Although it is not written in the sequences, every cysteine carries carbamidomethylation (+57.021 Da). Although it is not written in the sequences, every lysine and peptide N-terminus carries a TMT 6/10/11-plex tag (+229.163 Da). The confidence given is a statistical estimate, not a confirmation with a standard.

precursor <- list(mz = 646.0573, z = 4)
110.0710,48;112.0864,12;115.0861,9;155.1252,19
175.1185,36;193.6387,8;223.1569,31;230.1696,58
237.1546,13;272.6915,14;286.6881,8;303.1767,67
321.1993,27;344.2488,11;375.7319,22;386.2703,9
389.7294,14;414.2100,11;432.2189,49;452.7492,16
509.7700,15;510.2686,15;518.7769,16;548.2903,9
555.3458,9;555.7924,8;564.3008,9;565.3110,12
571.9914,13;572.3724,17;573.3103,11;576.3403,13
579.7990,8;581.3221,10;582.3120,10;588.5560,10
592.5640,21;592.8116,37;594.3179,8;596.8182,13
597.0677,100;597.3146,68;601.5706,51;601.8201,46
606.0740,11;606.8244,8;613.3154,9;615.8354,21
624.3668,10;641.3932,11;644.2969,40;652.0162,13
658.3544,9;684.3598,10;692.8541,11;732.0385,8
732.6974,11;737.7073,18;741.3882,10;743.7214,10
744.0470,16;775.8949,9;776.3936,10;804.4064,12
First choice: RSVS(ph)HGSNHT(ph)QKPDEQR, tentative or RSVS(ph)HGS(ph)NHTQKPDEQR, tentative
The doubt is over which residue is modified.
Species: Homo sapiens
Identified fragments under the best match:
175.1185	y1
303.1767	y2
432.2189	y3
644.2969	y5
565.3110	y7(2+)
386.2703	b1
193.6387	b1(2+)
237.1546	b2(2+)
572.3724	b3
286.6881	b3(2+)
414.2100	y3-18
606.8244	y8-98(2+)
775.8949	y11-98(2+)
804.4064	y12-98(2+)
555.3458	b3-17
641.3932	b4-98
321.1993	b4-98(2+)
389.7294	b5-98(2+)
518.7769	b8-98(2+)
110.0710	immonium H
112.0864	immonium R-17
230.1696	cleaved tag
776.3936	y11-98(2+) 13C

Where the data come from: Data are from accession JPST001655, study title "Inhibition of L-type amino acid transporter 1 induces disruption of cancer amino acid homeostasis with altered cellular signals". Source organism: Homo sapiens. Conditions of this sample: material: biliary tract cancer cells; strain: KKU-100; time: 15 min; extract: Fe(III)-IMAC phosphopeptide enrichment. Digestion enzyme: trypsin. The instrument in this experiment was Q Exactive.